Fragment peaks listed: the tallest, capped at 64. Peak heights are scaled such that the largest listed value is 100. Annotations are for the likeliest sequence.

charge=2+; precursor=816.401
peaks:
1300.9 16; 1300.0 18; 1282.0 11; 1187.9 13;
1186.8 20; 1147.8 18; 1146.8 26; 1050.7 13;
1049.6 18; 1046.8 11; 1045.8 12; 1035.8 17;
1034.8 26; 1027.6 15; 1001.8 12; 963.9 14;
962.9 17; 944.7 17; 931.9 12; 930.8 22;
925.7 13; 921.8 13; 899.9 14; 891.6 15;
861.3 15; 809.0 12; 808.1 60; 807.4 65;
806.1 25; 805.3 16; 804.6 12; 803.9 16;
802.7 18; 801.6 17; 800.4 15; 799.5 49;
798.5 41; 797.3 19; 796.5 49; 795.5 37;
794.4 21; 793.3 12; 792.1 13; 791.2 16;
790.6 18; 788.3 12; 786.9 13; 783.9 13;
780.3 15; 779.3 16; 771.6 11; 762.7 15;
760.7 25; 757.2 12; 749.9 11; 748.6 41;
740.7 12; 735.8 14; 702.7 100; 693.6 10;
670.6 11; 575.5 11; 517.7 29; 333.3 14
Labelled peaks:
* 575.5 = y4
* 802.7 = y6 +NI
* 930.8 = y7 +K
* 1045.8 = y8 +D
* 1146.8 = y9 +T
* 702.7 = y12(2+) +GAE
* 944.7 = b9
* 1186.8 = b11 +IE
* 807.4 = p-18(2+)
* 931.9 = y7+i
* 1147.8 = y9+i
* 1187.9 = b11+i
Peptide candidates:
1. [+42.0106]-ADGAETDKNIEIWK (0.99)
Intensity explained: 25%
Bonds covered: 8 of 13
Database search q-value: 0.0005
Precursor neutral mass: 1630.787 Da

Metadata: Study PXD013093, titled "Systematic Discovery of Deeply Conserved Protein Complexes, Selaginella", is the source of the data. The sample analysed here came from Selaginella moellendorffii. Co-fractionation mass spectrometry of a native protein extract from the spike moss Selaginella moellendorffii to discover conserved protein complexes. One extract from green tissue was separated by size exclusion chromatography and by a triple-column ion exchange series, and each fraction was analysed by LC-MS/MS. Conditions of this sample: run type: fraction series; material: green tissue; extract: native protein extract, size exclusion chromatography; fraction: SEC fraction 23. The protease here was trypsin. Analysis was carried out on Orbitrap Fusion Lumos. Fragment m/z values are accurate only to about 0.5.